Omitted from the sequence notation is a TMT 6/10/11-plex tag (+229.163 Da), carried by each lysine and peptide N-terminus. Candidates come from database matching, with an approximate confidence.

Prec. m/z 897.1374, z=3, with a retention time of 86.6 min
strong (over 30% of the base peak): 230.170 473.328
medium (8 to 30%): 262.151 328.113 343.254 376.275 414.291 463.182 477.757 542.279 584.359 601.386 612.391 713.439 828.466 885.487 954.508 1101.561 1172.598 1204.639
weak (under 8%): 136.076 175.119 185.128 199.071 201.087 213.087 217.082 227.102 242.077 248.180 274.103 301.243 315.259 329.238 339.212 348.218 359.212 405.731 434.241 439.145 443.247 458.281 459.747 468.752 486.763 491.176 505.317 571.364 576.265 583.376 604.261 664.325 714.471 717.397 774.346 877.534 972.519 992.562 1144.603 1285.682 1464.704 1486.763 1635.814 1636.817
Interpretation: LAPTTDGSEAIAEPDDYLQPK
Estimated probability: 0.99
Mods: only the fixed ones | Calculated mass: 2688.3900 Da | Error: +0.1 ppm | Intensity explained: 75% | Cleavages seen: 17 of 20 | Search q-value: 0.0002 | Observed mass: 2688.390 Da | Residues the ladder does not order: P3-T4, A12-E13, P14-D15
Assignments: 136.08 -> immonium Y; 185.13 -> AI internal; 199.07 -> TD-H2O internal; 201.09 -> EA internal; 213.09 -> PD internal; 217.08 -> TD internal; 227.10 -> EP internal; 230.17 -> whole tag; 274.10 -> TDG internal; 315.26 -> a1; 328.11 -> PDD internal; 343.25 -> b1; 376.28 -> y1; 414.29 -> b2; 473.33 -> y2; 491.18 -> PDDY internal; 583.38 -> y3-H2O; 584.36 -> y3-NH3; 601.39 -> y3; 604.26 -> PDDYL internal; 612.39 -> b4; 713.44 -> b5; 714.47 -> y4; 828.47 -> b6; 877.53 -> y5; 885.49 -> b7; 954.51 -> b8-H2O; 972.52 -> b8; 992.56 -> y6; 1101.56 -> b9; 1144.60 -> a10; 1172.60 -> b10; 1204.64 -> y8; 1285.68 -> b11

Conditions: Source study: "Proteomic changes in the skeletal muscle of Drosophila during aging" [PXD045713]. The sample was prepared from Drosophila melanogaster. Conditions of this sample: run type: fraction series; strain: w1118; material: thorax (skeletal muscle), male; mixed conditions: age 1 week and 8 weeks; fraction: 8. The protease here was trypsin. The measurements used Orbitrap Fusion as the mass spectrometer and HCD for fragmentation.